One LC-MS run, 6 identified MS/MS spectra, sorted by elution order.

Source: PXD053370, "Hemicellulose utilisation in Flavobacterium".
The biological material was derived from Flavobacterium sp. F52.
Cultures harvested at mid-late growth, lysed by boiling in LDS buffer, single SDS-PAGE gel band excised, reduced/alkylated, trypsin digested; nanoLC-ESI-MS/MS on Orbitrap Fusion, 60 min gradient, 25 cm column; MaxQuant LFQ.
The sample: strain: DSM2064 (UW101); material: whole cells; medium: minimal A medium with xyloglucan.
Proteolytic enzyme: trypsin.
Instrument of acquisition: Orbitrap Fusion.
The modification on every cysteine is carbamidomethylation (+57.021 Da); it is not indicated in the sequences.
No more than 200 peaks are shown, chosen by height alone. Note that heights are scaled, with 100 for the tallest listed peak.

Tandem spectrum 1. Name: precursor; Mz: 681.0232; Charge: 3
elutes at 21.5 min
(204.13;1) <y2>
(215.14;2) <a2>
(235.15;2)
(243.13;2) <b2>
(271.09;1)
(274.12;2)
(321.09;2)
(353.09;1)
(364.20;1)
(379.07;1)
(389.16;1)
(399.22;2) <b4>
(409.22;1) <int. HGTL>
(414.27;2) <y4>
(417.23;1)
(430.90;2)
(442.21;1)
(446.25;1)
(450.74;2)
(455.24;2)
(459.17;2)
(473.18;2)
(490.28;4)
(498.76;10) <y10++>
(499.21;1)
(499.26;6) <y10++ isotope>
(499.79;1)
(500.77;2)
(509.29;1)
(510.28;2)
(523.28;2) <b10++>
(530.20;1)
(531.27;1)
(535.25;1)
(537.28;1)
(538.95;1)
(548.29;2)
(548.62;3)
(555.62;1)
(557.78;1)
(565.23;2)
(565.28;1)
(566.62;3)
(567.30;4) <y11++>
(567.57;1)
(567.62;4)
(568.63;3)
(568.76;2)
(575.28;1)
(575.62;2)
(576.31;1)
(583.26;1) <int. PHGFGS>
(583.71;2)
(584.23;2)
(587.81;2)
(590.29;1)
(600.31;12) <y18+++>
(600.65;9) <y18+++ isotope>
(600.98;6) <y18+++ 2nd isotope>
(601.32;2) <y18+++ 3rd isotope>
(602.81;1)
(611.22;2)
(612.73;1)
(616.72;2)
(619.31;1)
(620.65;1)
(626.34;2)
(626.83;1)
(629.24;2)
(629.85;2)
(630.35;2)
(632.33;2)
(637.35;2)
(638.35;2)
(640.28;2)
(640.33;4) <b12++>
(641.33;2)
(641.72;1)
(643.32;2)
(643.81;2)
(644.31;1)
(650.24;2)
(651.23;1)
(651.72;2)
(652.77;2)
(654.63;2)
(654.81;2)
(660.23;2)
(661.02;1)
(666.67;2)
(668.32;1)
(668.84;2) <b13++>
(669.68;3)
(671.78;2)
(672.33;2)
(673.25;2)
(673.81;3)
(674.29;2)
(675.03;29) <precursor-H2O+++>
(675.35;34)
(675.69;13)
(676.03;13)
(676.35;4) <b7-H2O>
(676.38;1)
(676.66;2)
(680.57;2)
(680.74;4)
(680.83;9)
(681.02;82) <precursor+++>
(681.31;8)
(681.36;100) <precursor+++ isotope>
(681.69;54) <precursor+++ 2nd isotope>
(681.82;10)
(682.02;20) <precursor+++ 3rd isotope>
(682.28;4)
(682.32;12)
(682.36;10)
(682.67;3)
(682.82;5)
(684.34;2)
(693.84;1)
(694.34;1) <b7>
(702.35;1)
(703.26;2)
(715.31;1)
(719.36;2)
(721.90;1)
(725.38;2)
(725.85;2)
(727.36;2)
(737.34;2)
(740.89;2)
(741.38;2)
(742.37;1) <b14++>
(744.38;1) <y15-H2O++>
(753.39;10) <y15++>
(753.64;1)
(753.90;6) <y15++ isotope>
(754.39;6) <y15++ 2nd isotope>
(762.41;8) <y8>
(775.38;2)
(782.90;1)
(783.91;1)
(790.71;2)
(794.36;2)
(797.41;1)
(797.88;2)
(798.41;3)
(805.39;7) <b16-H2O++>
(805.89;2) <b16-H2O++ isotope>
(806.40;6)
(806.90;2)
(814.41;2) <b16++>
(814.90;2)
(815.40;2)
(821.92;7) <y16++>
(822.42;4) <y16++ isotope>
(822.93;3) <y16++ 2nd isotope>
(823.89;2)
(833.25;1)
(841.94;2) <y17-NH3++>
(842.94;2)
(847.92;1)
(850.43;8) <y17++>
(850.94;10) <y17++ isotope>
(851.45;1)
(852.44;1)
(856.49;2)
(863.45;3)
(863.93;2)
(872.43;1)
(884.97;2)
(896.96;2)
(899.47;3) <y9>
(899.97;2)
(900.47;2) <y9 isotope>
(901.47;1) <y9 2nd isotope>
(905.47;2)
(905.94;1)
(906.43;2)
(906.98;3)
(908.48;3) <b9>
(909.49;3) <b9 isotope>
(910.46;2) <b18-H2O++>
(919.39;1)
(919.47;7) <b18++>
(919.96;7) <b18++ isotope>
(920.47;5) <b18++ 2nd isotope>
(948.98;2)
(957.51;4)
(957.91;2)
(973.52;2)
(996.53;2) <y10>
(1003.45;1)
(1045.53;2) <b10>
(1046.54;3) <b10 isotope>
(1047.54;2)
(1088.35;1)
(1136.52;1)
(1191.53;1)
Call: ELVGHGTLTHPHGFGSPIGK, firm

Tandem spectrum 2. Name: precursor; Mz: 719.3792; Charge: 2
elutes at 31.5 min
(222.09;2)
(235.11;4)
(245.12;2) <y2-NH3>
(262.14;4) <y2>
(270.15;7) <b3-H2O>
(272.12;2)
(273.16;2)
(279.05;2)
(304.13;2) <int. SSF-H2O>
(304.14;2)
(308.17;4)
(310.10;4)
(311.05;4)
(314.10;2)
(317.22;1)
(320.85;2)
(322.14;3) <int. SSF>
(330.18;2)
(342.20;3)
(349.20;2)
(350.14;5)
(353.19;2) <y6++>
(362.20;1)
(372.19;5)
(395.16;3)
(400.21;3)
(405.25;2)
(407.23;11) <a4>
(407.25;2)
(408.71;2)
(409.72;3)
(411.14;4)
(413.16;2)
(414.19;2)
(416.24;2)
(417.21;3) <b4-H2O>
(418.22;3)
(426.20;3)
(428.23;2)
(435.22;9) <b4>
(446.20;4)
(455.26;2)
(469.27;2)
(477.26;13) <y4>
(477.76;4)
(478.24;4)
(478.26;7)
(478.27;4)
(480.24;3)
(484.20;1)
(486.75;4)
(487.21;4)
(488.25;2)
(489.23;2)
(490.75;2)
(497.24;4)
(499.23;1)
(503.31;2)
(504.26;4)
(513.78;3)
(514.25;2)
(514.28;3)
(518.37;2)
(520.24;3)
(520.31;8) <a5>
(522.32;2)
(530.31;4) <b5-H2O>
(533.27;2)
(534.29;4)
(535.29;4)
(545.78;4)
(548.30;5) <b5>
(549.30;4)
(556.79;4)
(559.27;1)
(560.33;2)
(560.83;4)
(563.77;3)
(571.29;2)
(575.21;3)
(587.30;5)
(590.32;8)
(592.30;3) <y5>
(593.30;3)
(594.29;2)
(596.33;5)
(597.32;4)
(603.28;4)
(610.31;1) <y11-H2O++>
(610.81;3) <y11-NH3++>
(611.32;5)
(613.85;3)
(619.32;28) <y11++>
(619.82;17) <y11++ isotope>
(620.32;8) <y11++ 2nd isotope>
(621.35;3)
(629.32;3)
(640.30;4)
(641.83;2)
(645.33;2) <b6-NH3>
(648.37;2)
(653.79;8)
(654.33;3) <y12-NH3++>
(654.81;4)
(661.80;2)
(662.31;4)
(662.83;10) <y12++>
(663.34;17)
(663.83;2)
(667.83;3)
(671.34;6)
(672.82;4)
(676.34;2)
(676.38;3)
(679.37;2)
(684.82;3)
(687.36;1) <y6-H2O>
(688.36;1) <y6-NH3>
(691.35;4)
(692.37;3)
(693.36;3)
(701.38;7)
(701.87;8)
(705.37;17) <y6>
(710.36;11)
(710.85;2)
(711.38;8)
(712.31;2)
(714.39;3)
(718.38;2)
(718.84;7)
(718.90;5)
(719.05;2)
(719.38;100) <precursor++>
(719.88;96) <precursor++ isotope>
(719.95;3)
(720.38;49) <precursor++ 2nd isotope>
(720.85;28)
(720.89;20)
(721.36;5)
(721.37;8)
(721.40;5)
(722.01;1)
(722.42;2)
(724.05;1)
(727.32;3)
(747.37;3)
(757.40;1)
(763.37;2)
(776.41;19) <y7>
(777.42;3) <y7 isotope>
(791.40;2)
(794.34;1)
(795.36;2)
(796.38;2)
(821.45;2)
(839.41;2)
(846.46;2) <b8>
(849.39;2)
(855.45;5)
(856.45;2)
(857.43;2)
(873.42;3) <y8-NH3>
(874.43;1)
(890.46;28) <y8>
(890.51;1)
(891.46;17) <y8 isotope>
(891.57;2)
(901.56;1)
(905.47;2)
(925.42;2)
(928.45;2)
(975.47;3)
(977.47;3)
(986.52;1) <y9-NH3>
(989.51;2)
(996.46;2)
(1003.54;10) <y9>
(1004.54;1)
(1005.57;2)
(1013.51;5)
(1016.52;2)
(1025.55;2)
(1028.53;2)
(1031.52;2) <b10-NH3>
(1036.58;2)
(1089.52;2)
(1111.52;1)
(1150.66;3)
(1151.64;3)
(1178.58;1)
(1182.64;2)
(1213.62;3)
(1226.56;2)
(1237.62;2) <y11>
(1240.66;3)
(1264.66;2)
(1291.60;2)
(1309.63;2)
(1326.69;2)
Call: LSSFLNALDSKDK, firm

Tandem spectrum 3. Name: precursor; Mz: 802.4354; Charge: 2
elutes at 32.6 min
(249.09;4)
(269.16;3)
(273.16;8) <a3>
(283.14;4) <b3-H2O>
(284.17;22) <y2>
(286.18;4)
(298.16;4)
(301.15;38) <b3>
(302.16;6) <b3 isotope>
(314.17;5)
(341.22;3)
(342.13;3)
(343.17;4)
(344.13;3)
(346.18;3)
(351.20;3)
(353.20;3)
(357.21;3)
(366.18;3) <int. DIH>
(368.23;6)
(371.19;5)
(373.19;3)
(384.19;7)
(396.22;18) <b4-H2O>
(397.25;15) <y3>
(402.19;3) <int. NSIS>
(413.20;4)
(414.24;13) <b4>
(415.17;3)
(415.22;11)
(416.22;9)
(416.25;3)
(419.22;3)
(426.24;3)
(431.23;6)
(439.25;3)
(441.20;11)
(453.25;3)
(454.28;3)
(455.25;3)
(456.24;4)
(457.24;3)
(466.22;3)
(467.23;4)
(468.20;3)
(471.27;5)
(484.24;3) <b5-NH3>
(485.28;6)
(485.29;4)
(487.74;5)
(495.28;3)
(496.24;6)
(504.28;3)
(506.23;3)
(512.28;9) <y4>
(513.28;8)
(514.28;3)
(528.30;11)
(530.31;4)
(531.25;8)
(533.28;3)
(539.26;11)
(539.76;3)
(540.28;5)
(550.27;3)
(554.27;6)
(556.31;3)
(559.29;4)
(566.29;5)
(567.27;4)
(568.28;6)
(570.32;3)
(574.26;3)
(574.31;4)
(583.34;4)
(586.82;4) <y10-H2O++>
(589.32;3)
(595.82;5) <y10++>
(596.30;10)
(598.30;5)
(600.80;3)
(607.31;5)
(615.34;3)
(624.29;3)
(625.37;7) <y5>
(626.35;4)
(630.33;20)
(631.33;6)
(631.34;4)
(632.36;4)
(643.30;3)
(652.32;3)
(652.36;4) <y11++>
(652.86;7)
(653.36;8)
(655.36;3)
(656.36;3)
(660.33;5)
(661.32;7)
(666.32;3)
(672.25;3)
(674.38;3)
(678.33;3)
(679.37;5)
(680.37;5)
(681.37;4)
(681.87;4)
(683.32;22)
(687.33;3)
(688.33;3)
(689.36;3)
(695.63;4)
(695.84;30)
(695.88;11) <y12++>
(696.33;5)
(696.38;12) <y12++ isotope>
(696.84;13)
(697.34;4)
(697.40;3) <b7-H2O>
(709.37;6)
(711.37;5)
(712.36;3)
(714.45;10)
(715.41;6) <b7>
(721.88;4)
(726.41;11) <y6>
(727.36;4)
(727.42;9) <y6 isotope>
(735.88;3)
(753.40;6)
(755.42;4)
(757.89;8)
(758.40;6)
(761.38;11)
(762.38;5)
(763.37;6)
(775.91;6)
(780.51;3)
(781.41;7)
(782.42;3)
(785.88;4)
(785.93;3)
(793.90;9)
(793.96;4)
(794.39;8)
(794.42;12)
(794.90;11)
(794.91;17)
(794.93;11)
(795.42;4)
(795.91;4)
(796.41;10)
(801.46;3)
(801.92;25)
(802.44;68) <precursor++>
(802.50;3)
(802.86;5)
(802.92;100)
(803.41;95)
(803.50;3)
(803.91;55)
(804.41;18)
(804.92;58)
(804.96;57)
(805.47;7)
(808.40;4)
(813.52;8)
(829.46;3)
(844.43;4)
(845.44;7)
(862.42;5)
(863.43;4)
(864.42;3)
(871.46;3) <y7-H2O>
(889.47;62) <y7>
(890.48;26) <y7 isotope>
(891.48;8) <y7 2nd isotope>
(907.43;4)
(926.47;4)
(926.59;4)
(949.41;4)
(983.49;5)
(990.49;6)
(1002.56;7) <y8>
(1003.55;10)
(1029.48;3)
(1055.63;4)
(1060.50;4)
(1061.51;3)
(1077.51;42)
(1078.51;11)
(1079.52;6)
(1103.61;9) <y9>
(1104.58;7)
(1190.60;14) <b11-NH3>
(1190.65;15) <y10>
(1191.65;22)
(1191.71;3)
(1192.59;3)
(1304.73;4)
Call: VNSISTIYTLDIHK, firm
Likely co-fragmented peptide: TIAELSQTMAQFHK, charge 2, m/z 802.91; its peaks: b3 286.18, b4 415.22, b5 528.30, b6 615.34, y5 630.33, y6 761.38, y7 862.42, y9 1077.51

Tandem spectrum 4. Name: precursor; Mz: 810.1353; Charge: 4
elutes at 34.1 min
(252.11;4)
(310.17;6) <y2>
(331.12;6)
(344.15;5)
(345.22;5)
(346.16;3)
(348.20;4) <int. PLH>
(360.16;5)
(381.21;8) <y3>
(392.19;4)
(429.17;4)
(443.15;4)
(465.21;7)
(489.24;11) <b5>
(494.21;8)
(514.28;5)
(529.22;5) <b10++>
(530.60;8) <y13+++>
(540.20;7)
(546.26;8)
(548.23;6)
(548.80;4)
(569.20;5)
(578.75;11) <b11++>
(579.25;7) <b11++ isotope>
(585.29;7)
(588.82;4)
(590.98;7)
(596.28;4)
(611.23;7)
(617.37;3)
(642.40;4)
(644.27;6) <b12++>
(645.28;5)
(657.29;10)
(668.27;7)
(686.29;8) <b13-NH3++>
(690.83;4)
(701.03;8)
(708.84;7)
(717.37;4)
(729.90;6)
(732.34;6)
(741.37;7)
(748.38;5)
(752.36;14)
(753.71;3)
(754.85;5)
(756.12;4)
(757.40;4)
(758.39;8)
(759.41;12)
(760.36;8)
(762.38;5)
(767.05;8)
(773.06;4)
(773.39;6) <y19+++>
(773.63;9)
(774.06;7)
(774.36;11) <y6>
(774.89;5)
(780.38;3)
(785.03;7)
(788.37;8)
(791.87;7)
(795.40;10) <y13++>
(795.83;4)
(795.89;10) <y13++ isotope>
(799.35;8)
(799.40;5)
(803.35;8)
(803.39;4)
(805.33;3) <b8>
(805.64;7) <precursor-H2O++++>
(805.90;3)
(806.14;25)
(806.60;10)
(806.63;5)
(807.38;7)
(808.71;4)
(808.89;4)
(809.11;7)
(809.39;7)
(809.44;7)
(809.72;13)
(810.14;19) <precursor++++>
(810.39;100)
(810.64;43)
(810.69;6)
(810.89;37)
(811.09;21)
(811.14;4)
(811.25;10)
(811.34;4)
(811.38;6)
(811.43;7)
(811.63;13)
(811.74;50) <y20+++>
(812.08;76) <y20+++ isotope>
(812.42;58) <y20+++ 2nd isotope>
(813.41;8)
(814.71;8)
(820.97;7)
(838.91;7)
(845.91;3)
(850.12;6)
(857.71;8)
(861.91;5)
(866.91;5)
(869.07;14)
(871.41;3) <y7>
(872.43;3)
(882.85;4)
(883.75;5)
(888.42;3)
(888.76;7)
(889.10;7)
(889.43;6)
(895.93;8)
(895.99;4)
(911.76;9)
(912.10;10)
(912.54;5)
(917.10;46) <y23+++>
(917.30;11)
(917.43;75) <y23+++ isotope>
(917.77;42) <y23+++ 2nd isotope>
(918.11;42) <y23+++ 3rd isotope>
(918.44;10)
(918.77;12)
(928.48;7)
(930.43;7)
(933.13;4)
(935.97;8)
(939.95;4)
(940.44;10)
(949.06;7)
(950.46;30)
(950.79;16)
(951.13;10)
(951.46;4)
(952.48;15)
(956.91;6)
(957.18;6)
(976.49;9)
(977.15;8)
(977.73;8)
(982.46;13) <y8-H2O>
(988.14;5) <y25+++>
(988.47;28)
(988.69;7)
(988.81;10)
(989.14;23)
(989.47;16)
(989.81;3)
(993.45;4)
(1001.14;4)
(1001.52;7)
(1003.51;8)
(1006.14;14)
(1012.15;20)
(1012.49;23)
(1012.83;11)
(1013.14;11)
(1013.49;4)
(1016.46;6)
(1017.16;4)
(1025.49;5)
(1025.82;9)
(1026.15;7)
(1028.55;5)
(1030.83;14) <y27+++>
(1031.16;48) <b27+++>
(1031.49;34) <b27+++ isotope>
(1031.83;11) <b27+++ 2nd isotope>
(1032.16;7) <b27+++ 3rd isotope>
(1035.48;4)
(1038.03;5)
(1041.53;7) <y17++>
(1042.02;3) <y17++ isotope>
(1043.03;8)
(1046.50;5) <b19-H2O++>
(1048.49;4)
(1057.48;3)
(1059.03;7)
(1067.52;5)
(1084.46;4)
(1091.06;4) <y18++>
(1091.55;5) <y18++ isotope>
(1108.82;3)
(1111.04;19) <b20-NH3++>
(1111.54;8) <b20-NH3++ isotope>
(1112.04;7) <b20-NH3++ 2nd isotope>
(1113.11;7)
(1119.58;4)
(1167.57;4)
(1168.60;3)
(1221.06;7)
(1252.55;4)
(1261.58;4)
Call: FGANVSDNDHVMTFLPLHNKEPYETAYK, good

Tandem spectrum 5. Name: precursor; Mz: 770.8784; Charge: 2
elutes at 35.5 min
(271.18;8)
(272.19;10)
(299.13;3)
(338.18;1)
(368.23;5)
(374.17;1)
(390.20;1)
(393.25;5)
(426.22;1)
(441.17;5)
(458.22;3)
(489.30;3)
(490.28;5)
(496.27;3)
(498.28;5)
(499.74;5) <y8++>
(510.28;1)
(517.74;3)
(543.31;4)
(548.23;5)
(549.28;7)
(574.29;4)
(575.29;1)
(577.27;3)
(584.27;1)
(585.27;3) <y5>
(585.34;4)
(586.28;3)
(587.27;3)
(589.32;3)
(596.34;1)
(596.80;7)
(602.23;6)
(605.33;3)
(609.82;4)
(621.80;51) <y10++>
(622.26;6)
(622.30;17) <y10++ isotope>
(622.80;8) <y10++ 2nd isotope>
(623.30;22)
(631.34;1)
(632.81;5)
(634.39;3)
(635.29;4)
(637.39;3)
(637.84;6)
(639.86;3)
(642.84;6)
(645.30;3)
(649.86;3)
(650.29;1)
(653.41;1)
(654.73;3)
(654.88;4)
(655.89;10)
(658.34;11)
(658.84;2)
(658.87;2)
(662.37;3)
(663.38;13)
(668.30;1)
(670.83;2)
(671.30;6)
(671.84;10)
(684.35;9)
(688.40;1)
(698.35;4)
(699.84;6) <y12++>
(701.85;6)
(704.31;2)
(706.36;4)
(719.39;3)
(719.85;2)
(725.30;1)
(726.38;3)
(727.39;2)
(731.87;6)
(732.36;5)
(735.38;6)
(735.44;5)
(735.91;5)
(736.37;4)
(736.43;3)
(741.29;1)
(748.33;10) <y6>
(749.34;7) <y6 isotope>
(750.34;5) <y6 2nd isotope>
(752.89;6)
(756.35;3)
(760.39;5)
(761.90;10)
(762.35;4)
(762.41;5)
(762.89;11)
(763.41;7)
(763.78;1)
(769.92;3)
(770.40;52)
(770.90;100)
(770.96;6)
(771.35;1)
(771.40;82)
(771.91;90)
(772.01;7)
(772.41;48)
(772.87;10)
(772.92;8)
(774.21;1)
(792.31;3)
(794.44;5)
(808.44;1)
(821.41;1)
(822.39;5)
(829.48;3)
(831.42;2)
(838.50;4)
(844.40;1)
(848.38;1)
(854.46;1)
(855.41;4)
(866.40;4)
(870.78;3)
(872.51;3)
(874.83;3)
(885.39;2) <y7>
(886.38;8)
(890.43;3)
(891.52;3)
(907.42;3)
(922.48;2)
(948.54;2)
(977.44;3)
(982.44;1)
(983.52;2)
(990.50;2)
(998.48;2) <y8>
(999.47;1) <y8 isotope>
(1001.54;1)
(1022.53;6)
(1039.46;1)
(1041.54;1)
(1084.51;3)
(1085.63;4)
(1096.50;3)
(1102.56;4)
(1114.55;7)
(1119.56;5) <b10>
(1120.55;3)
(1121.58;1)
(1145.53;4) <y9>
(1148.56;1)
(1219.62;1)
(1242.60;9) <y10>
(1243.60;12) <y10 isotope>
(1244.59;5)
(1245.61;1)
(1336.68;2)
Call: AAGVPFLHYYSMGK, firm

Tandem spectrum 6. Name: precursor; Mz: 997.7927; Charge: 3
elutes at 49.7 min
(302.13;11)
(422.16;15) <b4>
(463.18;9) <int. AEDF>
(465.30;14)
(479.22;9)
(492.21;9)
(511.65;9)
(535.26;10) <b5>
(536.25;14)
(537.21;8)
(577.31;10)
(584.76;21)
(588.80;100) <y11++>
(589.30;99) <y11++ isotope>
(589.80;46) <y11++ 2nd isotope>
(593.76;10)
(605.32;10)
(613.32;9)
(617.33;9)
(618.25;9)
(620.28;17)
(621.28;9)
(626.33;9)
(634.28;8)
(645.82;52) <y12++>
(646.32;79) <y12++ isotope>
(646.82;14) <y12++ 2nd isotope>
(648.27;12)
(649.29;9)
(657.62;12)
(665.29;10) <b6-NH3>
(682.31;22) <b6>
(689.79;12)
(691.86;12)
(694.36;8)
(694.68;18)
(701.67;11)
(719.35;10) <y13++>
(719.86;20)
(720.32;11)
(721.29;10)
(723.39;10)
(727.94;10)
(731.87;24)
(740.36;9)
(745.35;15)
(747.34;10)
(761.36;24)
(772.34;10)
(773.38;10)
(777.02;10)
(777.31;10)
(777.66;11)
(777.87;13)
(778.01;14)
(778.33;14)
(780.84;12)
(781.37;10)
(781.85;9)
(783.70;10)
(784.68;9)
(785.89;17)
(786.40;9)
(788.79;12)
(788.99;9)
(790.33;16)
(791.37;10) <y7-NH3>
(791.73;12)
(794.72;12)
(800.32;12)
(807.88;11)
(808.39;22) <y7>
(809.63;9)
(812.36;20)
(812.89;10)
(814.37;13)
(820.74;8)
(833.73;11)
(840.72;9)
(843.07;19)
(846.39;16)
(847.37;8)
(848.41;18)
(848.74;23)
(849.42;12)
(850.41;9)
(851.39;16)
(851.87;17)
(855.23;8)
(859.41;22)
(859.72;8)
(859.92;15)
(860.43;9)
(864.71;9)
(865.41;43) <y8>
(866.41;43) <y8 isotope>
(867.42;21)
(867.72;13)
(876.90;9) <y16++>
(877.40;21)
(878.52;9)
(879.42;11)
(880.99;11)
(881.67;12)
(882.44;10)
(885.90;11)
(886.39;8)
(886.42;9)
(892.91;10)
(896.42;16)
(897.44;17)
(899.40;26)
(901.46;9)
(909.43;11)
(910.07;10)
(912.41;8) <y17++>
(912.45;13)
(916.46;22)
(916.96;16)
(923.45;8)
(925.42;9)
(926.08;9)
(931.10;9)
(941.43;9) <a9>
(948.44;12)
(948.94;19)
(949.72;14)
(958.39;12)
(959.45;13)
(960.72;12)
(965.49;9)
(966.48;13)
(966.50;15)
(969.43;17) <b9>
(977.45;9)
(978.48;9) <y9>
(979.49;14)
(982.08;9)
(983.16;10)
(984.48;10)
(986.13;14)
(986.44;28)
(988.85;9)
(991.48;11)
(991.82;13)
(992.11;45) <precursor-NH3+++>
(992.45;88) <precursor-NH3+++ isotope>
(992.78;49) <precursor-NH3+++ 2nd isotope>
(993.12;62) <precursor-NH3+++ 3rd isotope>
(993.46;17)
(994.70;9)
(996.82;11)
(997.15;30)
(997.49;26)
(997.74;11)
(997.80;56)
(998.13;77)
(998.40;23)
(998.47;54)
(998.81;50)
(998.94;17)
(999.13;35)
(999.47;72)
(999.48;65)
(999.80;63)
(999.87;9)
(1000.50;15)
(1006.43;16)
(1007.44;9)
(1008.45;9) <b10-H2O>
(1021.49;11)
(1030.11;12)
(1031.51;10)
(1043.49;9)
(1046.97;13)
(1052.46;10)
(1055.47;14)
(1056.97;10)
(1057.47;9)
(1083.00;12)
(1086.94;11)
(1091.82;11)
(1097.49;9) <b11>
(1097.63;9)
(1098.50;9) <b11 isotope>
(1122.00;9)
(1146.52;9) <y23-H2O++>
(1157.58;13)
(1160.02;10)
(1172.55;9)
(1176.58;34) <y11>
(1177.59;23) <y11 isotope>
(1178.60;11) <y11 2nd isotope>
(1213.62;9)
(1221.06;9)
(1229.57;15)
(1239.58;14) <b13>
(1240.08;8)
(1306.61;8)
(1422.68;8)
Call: NSYGIFESAGAAAAEDFNPTLGDNDFGIK, good